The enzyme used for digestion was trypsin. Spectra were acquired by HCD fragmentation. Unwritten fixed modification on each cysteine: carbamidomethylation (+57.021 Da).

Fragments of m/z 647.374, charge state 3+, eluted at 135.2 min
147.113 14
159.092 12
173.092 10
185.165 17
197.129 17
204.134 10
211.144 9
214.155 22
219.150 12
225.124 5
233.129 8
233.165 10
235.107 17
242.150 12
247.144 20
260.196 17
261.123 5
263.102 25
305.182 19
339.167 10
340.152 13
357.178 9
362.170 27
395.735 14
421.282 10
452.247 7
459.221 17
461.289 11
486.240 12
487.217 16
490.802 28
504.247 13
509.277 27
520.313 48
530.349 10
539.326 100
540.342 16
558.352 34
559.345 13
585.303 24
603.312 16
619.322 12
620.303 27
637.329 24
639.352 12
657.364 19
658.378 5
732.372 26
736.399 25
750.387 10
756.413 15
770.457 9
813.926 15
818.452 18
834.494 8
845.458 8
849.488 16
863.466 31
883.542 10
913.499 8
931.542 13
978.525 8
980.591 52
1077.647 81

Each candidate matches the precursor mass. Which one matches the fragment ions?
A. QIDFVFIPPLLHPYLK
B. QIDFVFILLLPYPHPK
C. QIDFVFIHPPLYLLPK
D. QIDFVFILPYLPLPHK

Candidate A.

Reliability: high, 99%
Ion assignments: y9 2+ (539.326); y9 (1077.647); y8 (980.591); y4 (520.313); b7 (863.466); y8 2+ (490.802); internal DFV (362.170); b6-H2O (732.372); internal DF (263.102); b5-H2O (585.303); a2 (214.155); internal FV (247.144); internal DF-CO (235.107); y2 (260.196); b5 (603.312); b4-NH3 (487.217); y1 (147.113); b3-NH3 (340.152); b4 (504.247); internal FV-CO (219.150); b4-H2O (486.240); b2 (242.150); internal PLLH (461.289); b3-H2O (339.167); internal IPPL (421.282); b6 (750.387); y7 (883.542); internal IP (211.144); y6 (770.457); b3 (357.178); b7-H2O (845.458); internal PY-CO (233.129); b2-NH3 (225.124); internal PY (261.123)